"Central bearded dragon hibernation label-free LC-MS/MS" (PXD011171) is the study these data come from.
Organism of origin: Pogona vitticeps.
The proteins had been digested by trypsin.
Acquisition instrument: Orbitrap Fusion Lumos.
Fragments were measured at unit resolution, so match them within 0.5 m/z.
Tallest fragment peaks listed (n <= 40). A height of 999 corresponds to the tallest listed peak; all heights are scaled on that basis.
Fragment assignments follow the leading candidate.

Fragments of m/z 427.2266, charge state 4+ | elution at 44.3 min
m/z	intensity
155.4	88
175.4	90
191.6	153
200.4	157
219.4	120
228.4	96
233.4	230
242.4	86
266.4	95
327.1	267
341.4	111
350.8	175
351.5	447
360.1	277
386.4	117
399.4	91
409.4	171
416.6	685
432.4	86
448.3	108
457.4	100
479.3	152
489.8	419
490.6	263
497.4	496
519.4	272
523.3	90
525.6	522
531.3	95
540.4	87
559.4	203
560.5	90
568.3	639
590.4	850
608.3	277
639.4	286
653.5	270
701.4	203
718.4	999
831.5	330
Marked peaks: 175.4 (y1+ +R) | 432.4 (y3+ +KE) | 519.4 (y4+ +S) | 590.4 (y5+ +A) | 718.4 (y6+ +Q) | 831.5 (y7+ +I) | 416.6 (y7++) | 489.8 (y8++ +F) | 327.1 (y8+++) | 525.6 (y9++ +A) | 701.4 (y6-NH3+) | 497.4 (b5-H2O+) | 568.3 (b6-H2O+) | 639.4 (b7-H2O+)
First choice: EAAKDAAAFIQASKER
Certainty: 99%
Alternatives: none in contention
Chemical formula: C73H120N22O25
Monoisotopic mass: 1704.8795 Da
Explained intensity: 60%
Bonds covered: 8 of 15
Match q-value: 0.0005
Protein's organism: Pogona vitticeps
Observed mass: 1704.877 Da
Stretches of unproven order: E1-A7, K14-E15